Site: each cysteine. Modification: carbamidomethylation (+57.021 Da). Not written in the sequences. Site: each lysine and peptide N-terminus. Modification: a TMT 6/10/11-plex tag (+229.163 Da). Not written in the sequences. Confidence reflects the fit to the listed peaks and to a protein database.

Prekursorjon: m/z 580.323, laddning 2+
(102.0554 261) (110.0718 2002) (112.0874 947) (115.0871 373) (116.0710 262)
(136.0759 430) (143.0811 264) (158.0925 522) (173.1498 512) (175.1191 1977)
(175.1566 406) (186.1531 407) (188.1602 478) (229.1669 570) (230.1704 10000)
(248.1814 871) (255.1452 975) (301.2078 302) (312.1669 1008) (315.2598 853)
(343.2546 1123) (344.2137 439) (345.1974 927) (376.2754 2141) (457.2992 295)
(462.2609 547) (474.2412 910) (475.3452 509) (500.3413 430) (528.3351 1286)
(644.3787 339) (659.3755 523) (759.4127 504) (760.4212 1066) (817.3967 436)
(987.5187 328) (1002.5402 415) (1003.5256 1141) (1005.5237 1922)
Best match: LNAMTAGPR - 0.99
Modified residues: only the fixed ones
Formula: C46[13C]4H87N14[15N]O14S
Calculated mass: 1158.6382 Da
Cleavages seen: 6 of 8
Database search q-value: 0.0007
Protein: Catalase (cat, Q9PT92)
Species: Danio rerio
Order not fixed by the main ion series: A6-P8
Interpreted peaks:
intact tag 230.1704
y1 175.1191
b3 528.3351
b1 343.2546
b5 760.4212
y3-NH3 312.1669
y2-NH3 255.1452
imm. R-NH3 112.0874
a1 315.2598
b4 659.3755
y1-NH3 158.0925
y8 817.3967
a3 500.3413
b2 457.2992

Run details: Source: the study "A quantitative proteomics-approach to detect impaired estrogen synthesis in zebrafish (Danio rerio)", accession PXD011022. Biological source: Danio rerio. Conditions of this sample: material: testis; time: 21 days exposure. Cleavage enzyme: trypsin. Spectra were acquired on Q Exactive.